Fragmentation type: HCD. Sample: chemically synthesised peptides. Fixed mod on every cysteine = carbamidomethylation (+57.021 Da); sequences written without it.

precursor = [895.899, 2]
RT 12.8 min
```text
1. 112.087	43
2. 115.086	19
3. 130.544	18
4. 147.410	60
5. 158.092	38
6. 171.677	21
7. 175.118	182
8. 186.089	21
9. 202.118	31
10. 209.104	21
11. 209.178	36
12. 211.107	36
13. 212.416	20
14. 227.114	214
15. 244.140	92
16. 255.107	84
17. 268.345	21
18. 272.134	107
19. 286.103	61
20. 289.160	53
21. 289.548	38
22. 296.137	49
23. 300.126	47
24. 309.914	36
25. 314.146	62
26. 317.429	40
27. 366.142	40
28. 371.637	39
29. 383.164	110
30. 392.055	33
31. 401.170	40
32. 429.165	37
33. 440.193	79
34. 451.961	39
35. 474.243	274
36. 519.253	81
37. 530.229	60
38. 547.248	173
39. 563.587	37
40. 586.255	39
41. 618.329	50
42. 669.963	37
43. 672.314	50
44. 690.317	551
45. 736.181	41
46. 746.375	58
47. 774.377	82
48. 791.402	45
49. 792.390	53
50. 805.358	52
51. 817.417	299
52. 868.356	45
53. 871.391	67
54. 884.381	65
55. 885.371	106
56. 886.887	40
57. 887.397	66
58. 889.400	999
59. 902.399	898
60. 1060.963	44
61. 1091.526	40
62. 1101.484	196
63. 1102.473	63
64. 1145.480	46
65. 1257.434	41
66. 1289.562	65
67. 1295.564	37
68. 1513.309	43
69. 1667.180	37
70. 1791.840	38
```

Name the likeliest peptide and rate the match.
SRSSEVQDPDSEGQNR (prob. 99%)

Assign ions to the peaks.
112.087 = immonium R-NH3, 158.092 = y1-NH3, 175.118 = y1, 186.089 = int GQ, 227.114 = b2-NH3, 244.140 = b2, 272.134 = y2-NH3, 289.160 = y2, 314.146 = b3-NH3, 429.165 = int PDSE, 474.243 = y4, 519.253 = a5, 530.229 = b5-NH3, 547.248 = b5, 586.255 = y5-NH3, 672.314 = y6-H2O, 690.317 = y6, 746.375 = a7, 774.377 = b7, 871.391 = b8-H2O, 884.381 = y8-H2O, 885.371 = y8-NH3, 886.887 = precursor-H2O++, 887.397 = precursor-NH3++, 889.400 = b8, 902.399 = y8, 1101.484 = b10, 1145.480 = y10